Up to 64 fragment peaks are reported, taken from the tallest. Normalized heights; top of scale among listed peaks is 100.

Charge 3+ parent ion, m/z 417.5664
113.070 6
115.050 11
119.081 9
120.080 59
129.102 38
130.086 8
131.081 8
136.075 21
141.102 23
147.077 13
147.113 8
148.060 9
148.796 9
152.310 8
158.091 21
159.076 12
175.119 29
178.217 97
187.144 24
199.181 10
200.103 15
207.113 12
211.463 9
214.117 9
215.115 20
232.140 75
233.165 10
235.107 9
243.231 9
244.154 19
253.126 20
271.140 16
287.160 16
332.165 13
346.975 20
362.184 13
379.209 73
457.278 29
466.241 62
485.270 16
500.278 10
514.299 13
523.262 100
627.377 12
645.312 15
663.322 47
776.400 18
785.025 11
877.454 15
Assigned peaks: 175.119 -> y1 +R | 232.140 -> y2 +G | 379.209 -> y3 +F | 466.241 -> y4 +S | 523.262 -> y5 +G | 457.278 -> b3 +IK[GG]T | 627.377 -> b5 +LG | 158.091 -> y1-NH3 | 215.115 -> y2-NH3 | 362.184 -> y3-NH3 | 253.126 -> y5-H2O++ | 663.322 -> y7-H2O | 332.165 -> y7-H2O++ | 776.400 -> y8-H2O | 877.454 -> y9-H2O | 131.081 -> internal GT-CO | 159.076 -> internal GT | 207.113 -> internal SF-CO | 235.107 -> internal SF | 514.299 -> internal K[GG]TLG | 120.080 -> F immonium
Proposed sequence: IK[GG]TLGTGSFGR
Probability: 99%
Mods: a diglycine remnant of ubiquitin on K2
Chemical formula: C54H91N17O17
Calculated mass: 1249.6779 Da
Precursor mass error: -0.4 ppm
Explained intensity: 58%
Protein match: cAMP-dependent protein kinase catalytic subunit alpha (PRKACA, P17612)
Neutral mass: 1249.677 Da

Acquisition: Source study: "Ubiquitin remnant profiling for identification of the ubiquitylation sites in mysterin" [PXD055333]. Sample: Homo sapiens. Proteolytic enzyme: trypsin. Instrument = Orbitrap Fusion Lumos; fragmentation = HCD.